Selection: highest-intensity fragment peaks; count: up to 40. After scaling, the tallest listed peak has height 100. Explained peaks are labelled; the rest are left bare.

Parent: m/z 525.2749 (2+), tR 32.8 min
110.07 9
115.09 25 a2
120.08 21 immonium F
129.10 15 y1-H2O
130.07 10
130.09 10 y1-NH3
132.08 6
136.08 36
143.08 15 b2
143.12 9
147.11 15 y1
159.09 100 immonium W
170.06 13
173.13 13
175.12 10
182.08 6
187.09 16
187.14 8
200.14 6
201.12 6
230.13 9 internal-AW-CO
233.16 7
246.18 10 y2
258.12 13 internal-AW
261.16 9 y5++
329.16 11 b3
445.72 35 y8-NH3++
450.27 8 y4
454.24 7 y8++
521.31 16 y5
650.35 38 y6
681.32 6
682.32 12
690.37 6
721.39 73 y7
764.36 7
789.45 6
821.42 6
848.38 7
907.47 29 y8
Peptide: AAWAEAGFVK
Confidence: 0.99
Molecular formula: C50H72N12O13
Monoisotopic mass: 1048.5342 Da
Mass error: +1.0 ppm
Cleavages seen: 7 of 9
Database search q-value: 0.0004
Measured neutral mass: 1048.535 Da
Peptide ends: one end was not made by the enzyme

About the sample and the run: organism=Scophthalmus maximus. Cleavage enzyme: trypsin. Instrument used: Q Exactive HF. Fragmentation used: HCD.